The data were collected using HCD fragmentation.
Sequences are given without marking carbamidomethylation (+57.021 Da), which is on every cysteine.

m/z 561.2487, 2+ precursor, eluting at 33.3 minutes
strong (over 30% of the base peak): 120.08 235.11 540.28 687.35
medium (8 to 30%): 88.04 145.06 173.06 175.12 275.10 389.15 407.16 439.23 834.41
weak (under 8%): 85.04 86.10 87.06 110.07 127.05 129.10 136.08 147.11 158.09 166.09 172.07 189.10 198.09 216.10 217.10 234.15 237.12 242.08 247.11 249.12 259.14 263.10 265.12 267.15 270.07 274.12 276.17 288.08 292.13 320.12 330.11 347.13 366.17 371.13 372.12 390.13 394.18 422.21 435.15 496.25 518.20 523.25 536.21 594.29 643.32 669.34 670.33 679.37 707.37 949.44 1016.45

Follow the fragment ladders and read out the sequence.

Precursor: m/z 561.2487; charge: 2+; neutral mass: 1120.483 Da.

Stepping through the y ions from the C-terminus, beginning from water plus a proton (19.018):
y1 175.12: +156.10 = R
y2 276.17: +101.05 = T
y3 439.23: +163.06 = Y
y4 540.28: +101.05 = T
y5 687.35: +147.07 = F
y6 834.41: +147.06 = F
y7 949.44: +115.03 = a mass that would fit D
End of the y ladder to MH+: 172.05 = a gap that fits D + G (order open)

b ions: N-terminus first, starting mass one proton (1.007):
b2 173.06: +172.05 = a gap that fits D + G (order open)
b3 288.08: +115.02 = a mass that would fit D
b4 435.15: +147.07 = F

Putting the steps together: (172.05 Da)(115.02 Da)FFTYTR. This is not a full sequence.

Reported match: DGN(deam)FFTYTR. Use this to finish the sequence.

172.05 = DG (calculated 172.048)
115.02 = N(deam) (calculated 115.027)
The peptide's calculated mass is 1120.483 Da.

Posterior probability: 99%
Peaks accounted for: 88.04 [a1] | 120.08 [imm F] | 136.08 [imm Y] | 145.06 [a2] | 158.09 [y1-NH3] | 173.06 [b2] | 175.12 [y1] | 235.11 [internal N(deam)F-CO] | 237.12 [internal TY-CO] | 247.11 [internal TY-H2O] | 249.12 [internal FT] | 259.14 [y2-NH3] | 263.10 [internal N(deam)F] | 265.12 [internal TY] | 270.07 [b3-H2O] | 276.17 [y2] | 288.08 [b3] | 320.12 [internal GN(deam)F] | 407.16 [a4] | 422.21 [y3-NH3] | 435.15 [b4] | 439.23 [y3] | 523.25 [y4-NH3] | 540.28 [y4] | 669.34 [y5-H2O] | 687.35 [y5] | 834.41 [y6] | 949.44 [y7]